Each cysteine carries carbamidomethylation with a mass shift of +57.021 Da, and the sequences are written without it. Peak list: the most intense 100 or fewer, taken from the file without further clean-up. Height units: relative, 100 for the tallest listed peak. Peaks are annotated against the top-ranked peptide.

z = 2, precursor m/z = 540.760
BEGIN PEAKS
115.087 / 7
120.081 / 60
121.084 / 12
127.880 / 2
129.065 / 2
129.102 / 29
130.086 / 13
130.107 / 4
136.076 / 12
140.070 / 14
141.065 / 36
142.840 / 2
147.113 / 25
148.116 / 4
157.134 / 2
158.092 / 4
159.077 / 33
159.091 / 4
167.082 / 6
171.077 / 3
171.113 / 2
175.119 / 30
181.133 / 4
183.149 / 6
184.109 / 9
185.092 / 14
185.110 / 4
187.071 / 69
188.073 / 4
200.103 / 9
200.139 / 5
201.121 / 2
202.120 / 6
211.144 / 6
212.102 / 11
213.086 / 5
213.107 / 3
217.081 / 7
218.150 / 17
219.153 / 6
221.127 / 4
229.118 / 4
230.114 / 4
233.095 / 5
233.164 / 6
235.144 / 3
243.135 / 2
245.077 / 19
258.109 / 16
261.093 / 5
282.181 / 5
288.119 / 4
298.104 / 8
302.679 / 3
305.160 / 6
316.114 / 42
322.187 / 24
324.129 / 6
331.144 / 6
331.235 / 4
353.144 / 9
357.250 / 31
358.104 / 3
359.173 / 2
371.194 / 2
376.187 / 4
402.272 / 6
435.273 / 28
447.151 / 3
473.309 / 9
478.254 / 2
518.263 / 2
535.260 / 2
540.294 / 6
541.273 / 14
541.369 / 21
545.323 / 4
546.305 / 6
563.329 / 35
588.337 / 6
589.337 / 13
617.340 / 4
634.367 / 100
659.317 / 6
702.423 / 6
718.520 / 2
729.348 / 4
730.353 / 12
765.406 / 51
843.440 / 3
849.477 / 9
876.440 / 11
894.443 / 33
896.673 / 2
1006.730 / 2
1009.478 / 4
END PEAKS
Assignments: y1 at 175.119; y2 at 322.187; y3 at 435.273; y4 at 563.329; y5 at 634.367; y6 at 765.406; y7 at 894.443; y8 at 1009.478; b2 at 187.071; b3 at 316.114; b4 at 447.151; y1-NH3 at 158.092; y2-NH3 at 305.160; y4-H2O at 545.323; y4-NH3 at 546.305; y5-NH3 at 617.340; y7-H2O at 876.440; b3-H2O at 298.104; a2 at 159.077; a3 at 288.119; int. AQ at 200.103; int. DE-CO at 217.081; int. EM-CO at 233.095; int. DE at 245.077; int. EM at 261.093; int. MAQ at 331.144; Imm-F at 120.081; Imm-F M+1 at 121.084; b2 M+1 at 188.073
First choice: ADEMAQIFR
Conf.: 0.99
Modified residues: none; Formula: C46H73N13O15S; Monoisotopic mass: 1079.5070 Da; Backbone bonds with an ion: 8 of 8; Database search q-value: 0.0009; Observed mass: 1079.505 Da; Residues whose order the peaks leave open: none

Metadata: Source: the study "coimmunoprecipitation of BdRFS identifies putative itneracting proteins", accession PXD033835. This one is from Brachypodium distachyon. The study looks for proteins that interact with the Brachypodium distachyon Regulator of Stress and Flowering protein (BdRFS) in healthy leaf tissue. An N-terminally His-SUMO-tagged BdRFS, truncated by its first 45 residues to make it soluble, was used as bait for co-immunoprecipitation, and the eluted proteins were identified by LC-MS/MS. Experimental condition: material: leaf; health: healthy; extract: co-immunoprecipitation eluate, in-gel trypsin digest. Digestion of the proteins employed trypsin. Source instrument: Q Exactive HF. Where isotope peaks gave a fragment's charge, it was converted to its singly charged m/z.